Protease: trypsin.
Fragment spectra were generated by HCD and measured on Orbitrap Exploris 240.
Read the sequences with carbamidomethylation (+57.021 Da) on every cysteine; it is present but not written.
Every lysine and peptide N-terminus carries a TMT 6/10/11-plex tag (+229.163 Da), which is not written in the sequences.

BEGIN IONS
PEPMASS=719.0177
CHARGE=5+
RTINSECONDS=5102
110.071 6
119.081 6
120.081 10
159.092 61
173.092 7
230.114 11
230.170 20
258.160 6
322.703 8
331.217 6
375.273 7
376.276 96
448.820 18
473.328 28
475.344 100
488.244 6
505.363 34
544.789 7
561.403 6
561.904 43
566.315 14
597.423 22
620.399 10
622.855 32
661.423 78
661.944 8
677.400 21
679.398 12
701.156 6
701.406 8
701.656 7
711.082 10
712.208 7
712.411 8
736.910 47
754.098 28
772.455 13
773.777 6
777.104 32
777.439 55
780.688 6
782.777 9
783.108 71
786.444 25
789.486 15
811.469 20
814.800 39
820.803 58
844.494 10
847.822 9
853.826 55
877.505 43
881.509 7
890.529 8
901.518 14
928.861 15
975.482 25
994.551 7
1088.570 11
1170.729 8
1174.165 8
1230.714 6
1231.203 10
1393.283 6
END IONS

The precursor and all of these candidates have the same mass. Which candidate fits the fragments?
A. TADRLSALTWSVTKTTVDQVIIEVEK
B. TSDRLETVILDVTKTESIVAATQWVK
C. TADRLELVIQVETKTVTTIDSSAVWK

Option B.

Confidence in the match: firm, 99%
Fragment annotation:
y(1)	376.276
y(2)	475.344
y(3)	661.423
y(4)	789.486
y(5)	890.529
b(1)	331.217
b(8)++	566.315
b(9)++	622.855
b(10)++	679.398
b(11)++	736.910
b(12)++	786.444
b(14)+++	677.400
b(15)+++	711.082
b(16)+++	754.098
b(17)++	1174.165
b(17)+++	783.108
b(18)+++	820.803
b(19)+++	853.826
b(20)+++	877.505
y(3)-NH3++	322.703
y(4)-NH3	772.455
b(12)-H2O++	777.439
b(22)-NH3++	1393.283
int. AT	173.092
int. TQ	230.114
imm. W	159.092
cleaved tag	230.170